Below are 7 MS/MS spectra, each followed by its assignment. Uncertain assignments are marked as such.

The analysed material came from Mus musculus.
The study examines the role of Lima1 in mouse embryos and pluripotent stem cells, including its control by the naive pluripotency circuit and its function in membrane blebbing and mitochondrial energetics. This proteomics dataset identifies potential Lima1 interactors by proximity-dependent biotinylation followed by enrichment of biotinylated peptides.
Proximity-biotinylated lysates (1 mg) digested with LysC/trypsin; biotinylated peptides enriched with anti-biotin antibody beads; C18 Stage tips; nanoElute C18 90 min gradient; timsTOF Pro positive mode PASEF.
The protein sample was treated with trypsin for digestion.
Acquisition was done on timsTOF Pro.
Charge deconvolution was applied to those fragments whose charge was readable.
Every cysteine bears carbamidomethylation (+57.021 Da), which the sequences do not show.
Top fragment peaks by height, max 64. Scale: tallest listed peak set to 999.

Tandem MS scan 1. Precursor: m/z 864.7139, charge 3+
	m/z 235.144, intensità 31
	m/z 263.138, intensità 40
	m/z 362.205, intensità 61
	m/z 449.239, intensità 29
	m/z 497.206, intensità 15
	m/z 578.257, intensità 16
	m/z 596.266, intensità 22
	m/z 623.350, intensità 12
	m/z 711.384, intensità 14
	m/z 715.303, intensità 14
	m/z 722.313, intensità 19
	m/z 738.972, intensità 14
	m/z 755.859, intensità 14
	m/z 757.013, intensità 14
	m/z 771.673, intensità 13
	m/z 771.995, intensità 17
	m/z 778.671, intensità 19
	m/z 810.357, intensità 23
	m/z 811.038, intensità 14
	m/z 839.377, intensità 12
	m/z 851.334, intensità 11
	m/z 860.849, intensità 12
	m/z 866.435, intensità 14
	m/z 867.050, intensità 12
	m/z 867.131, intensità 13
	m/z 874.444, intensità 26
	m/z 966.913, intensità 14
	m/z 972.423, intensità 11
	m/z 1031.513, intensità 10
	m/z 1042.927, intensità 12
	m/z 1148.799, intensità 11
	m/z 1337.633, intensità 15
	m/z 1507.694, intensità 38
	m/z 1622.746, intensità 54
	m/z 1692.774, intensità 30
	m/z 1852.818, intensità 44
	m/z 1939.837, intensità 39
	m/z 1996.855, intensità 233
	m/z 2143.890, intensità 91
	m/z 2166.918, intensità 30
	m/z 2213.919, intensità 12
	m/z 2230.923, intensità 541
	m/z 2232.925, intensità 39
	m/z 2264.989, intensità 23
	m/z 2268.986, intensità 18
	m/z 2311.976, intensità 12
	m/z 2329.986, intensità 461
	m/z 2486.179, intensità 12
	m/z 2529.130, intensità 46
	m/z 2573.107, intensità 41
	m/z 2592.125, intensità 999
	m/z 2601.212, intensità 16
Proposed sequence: YVVSM(ox)GSCANGGGYYHYSYSVVR (prob. 0.90)
Assignments:
623.350	y5
1507.694	y13
1692.774	y15
1852.818	y16
1939.837	y17
1996.855	y18
2143.890	y19
2230.923	y20
2329.986	y21
810.357	y22^3
263.138	b2
362.205	b3
449.239	b4
2166.918	y20-64
2311.976	y21-18
578.257	b5-18
722.313	b7-18
851.334	b16-18^2
235.144	a2
2592.125	precursor

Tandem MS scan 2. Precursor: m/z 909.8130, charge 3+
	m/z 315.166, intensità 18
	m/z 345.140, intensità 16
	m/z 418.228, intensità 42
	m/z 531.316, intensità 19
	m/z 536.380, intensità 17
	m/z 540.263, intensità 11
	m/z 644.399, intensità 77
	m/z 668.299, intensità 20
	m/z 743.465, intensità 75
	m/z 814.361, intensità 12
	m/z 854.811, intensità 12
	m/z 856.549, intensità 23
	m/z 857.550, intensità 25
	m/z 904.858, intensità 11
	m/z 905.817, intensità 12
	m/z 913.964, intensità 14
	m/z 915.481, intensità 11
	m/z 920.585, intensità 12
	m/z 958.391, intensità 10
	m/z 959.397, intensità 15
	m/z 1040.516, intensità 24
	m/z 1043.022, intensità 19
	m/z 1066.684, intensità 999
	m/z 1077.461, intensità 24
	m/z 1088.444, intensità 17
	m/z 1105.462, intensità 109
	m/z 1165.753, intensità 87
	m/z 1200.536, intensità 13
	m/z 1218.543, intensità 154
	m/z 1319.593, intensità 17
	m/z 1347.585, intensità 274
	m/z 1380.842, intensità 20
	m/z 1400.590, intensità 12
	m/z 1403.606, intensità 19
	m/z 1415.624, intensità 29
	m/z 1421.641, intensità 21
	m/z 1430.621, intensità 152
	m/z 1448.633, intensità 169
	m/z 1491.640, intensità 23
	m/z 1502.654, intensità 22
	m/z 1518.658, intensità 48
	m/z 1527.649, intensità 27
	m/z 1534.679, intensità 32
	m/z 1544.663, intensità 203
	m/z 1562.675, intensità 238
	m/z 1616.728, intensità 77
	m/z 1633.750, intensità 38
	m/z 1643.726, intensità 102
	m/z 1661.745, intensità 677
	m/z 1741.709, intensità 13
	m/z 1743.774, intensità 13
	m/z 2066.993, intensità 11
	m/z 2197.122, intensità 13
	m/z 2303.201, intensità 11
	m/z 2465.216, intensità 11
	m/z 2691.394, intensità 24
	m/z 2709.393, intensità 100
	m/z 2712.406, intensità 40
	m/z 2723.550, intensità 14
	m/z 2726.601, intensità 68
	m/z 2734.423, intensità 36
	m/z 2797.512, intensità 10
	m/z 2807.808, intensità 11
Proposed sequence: AVM(ox)DHVSDSFLETNVPLLVLIEAAK (prob. 0.99)
Assignments:
418.228	y4
531.316	y5
644.399	y6
743.465	y7
856.549	y8
1066.684	y10
1165.753	y11
1380.842	y13
958.391	b9
1105.462	b10
1218.543	b11
1347.585	b12
1448.633	b13
1562.675	b14
1661.745	b15
2197.122	b20
1200.536	b11-18
1430.621	b13-18
1544.663	b14-18
1643.726	b15-18
2066.993	b19-17
1077.461	a10
1319.593	a12
1534.679	a14
1633.750	a15
315.166	internal TNV
345.140	internal ETN
536.380	internal PLLVL
857.550	y8 iso1

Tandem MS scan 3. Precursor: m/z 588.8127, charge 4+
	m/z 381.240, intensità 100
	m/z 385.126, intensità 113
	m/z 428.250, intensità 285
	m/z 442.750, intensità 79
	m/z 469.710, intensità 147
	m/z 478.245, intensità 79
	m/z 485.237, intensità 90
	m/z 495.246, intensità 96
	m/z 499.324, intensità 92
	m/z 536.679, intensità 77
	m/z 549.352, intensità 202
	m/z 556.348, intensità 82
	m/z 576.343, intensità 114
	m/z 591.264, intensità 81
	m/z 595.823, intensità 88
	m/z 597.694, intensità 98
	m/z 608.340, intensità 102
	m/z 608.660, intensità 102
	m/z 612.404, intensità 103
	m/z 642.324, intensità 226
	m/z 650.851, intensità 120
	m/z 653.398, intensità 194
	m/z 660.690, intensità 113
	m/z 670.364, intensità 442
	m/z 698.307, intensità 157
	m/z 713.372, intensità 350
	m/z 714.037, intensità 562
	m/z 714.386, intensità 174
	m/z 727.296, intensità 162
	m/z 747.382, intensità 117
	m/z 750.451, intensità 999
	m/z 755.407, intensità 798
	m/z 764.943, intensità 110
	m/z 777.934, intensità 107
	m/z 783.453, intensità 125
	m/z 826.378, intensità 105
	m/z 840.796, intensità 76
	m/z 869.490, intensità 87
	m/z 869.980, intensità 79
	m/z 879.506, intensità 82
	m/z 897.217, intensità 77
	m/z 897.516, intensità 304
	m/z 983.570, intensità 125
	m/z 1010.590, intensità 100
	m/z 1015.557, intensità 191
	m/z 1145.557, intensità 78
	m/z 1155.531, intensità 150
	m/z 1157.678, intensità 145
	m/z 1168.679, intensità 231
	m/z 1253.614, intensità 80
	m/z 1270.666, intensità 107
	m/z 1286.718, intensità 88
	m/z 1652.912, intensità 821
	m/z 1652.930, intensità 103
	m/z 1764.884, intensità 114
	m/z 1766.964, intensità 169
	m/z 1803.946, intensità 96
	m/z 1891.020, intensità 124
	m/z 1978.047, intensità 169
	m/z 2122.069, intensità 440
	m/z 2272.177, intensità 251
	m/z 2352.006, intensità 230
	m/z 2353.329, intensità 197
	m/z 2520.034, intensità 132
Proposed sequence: TICSHVQNMIKGVTLGFRYK (prob. 0.90)
Assignments:
670.364	y5
783.453	y6
442.750	y7^2
983.570	y8
1168.679	y10
1891.020	y16
1978.047	y17
713.372	y18^3
826.378	b7
576.343	y10-17^2
755.407	y13-17^2
385.126	internal CSH

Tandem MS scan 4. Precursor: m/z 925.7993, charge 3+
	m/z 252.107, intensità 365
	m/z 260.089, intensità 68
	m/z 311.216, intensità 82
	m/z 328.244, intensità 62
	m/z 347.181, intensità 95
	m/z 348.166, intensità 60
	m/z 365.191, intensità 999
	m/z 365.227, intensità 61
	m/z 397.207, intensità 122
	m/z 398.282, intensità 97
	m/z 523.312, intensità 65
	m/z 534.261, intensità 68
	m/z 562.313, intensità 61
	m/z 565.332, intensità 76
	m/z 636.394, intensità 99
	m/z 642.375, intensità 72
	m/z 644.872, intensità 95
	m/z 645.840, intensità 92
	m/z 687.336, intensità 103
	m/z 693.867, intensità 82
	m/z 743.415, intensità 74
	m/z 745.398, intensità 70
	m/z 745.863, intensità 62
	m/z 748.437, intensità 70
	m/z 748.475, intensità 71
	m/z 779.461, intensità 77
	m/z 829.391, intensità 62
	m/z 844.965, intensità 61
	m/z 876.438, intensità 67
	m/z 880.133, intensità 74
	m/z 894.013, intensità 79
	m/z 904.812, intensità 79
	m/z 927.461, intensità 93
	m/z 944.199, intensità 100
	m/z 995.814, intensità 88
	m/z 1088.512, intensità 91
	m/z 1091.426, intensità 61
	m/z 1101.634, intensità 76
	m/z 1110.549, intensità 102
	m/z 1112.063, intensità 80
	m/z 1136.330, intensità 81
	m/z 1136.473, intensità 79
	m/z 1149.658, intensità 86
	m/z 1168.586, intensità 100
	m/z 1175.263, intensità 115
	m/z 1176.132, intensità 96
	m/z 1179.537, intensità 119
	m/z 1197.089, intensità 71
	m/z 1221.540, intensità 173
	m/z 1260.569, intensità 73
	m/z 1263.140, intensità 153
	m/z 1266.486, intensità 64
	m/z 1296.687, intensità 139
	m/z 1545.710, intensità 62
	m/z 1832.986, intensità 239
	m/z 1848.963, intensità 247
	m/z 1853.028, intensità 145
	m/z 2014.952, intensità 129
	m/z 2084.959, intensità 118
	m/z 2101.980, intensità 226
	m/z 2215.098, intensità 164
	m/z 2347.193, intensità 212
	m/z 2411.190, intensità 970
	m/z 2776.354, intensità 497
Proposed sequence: NHIPVLSPALTDGSLGDM(ox)IFFHSYK (prob. 0.90)
Assignments:
397.207	y3
534.261	y4
1088.512	y8
1260.569	y10
687.336	y11^2
2014.952	y18
2101.980	y19
2215.098	y20
2411.190	y22
252.107	b2
365.191	b3
2084.959	y19-17
2347.193	y22-64
1197.089	y22-18^2
347.181	b3-18
348.166	b3-17
743.415	b7-18
260.089	internal DGS
565.332	internal PVLSPA

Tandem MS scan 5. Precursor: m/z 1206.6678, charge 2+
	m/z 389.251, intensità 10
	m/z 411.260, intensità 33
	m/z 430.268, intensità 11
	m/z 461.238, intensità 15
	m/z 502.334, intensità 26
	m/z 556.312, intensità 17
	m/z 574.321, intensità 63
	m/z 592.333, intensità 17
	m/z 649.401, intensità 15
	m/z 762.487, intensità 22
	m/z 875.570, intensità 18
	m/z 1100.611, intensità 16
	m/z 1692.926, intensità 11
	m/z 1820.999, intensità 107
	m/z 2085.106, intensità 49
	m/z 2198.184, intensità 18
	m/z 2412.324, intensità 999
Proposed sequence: TIITYPWFQNSSVILFLNKK (prob. 0.90)
Assignments:
389.251	y3
502.334	y4
649.401	y5
762.487	y6
875.570	y7
1820.999	y15
2085.106	y17
2198.184	y18
592.333	b5
411.260	b4-18
574.321	b5-18
2412.324	precursor

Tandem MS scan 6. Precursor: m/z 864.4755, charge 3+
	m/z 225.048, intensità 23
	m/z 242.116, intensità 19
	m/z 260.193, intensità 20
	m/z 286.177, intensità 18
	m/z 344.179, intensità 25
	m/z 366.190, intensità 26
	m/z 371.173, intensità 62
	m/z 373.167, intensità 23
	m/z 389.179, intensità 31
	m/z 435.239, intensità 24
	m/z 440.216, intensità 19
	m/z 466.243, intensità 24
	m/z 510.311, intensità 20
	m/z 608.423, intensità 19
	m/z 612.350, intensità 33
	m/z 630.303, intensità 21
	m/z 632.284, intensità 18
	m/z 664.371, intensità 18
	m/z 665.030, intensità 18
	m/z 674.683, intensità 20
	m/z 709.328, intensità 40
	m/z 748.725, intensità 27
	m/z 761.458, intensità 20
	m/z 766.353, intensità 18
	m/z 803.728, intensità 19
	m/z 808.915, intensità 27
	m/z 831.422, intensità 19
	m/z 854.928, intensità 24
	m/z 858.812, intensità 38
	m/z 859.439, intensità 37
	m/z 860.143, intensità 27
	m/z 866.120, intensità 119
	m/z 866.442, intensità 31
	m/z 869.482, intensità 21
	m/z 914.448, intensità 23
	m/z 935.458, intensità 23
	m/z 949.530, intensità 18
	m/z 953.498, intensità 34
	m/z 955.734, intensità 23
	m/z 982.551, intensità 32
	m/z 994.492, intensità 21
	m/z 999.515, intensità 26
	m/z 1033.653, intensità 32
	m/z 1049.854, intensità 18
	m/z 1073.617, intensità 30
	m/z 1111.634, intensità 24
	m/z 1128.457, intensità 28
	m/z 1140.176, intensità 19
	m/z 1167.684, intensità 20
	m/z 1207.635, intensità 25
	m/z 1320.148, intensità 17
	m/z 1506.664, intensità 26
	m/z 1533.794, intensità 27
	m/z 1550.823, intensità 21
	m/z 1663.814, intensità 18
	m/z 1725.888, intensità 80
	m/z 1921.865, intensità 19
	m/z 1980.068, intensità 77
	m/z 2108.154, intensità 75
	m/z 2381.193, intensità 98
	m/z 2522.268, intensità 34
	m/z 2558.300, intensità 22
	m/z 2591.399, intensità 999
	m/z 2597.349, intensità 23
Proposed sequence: CPLLKPWALTFSYGRALQASALK (prob. 0.90)
Assignments:
260.193	y2
1980.068	y18
2108.154	y19
1167.684	y21^2
371.173	b3
612.350	b5
664.371	b11^2
466.243	b4-18
808.915	b14-18^2
858.812	precursor-17^3
2591.399	precursor

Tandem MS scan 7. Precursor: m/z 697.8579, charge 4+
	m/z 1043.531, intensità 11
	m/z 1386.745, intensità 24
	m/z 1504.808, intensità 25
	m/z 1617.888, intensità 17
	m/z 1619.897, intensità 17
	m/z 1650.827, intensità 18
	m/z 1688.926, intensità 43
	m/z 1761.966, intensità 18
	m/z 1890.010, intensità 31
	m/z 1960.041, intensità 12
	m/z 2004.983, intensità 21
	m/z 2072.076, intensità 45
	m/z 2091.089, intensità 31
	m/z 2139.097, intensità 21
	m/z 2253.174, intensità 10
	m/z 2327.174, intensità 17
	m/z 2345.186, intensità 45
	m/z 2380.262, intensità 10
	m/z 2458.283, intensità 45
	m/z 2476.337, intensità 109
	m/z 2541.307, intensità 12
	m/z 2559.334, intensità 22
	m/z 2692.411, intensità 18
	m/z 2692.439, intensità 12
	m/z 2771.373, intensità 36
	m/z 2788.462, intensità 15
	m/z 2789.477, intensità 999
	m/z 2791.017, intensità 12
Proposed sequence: DNTINLIHTFRDYLHYHIKCSK (prob. 0.60)
Assignments:
2004.983	y15
2345.186	y18
2458.283	y19
2559.334	y20
2327.174	y18-18
2541.307	y20-18